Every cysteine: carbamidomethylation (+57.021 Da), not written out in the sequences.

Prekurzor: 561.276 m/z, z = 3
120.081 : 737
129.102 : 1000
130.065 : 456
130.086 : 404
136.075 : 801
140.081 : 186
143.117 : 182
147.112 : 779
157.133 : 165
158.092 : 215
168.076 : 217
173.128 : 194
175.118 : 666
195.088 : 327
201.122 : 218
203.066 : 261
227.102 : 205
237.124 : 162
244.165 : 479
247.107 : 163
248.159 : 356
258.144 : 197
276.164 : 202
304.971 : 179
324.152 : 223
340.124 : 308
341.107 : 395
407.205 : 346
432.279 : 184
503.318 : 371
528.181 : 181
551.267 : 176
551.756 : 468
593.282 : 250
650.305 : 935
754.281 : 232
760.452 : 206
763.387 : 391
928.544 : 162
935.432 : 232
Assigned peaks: 147.112 is y1 | 248.159 is y2 | 432.279 is y4 | 503.318 is y5 | 760.452 is y8 | 928.544 is y10 | 203.066 is b2 | 528.181 is b5 | 754.281 is b7 | 129.102 is y1-18 | 130.086 is y1-17 | 258.144 is internal-SGL | 324.152 is internal-PEP
Interpretation: SN[+0.9840]MGHPEPASGLAALTK - firm
Modified residues: deamidation on N2
Molecular formula: C71H116N20O25S
Cleavages seen: 8 of 16
Protein: Fatty acid synthase (Fasn, P19096)
Location: 327-343
Order not shown by the fragments: S1-N2, M3-H5, P6-E7, P8-A9, S10-L12, A14-L15

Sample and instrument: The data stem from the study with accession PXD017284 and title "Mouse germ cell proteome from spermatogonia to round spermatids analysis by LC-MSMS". The sample analysed here came from Mus musculus. The sample: material: male germ cells; fraction: fraction 2. Digestion: trypsin. Fragmentation was carried out by HCD, with Q Exactive HF as the instrument.